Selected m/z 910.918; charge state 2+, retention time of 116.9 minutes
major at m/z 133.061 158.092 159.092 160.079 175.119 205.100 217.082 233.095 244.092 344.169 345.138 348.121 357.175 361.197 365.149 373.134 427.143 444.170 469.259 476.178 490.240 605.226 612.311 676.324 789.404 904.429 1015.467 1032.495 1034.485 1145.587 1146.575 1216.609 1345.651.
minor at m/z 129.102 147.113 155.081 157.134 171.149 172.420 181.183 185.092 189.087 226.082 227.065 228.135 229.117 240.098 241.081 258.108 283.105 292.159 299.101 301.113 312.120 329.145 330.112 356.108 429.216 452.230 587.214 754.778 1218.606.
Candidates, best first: {"MTDQEAIQDLWQ[Deamidated]WR": "99%"}
Mods: deamidation on Q12
Elemental formula: C80H117N21O26S
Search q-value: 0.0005
Protein: Nucleophosmin (NPM1, P06748)
Species: Homo sapiens
Residues whose order the peaks leave open: M1-T2, A6-I7
Fragment matches:
175.119,y1
361.197,y2
490.240,y3
676.324,y4
789.404,y5
904.429,y6
1032.495,y7
1216.609,y9
1345.651,y10
233.095,b2
348.121,b3
476.178,b4
605.226,b5
158.092,y1-NH3
344.169,y2-NH3
1015.467,y7-NH3
330.112,b3-H2O
587.214,b5-H2O
205.100,a2
189.087,internal-TD-CO
217.082,internal-TD
229.117,internal-DL
240.098,internal-QE-H2O
244.092,internal-DQ
258.108,internal-QE
329.145,internal-QEA
345.138,internal-TDQ
357.175,internal-IQD
373.134,internal-DQE
429.216,internal-LWQ[Deamidated]
444.170,internal-DQEA
159.092,Imm-W

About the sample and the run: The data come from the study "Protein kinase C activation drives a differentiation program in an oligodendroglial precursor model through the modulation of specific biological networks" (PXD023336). organism=Homo sapiens. Sample conditions: strain: MO3.13 oligodendroglial cell line; material: cells; treatment: untreated control; medium: DMEM high glucose with 10% FBS. Proteolytic enzyme: trypsin. Spectra were recorded on Q Exactive using HCD fragmentation.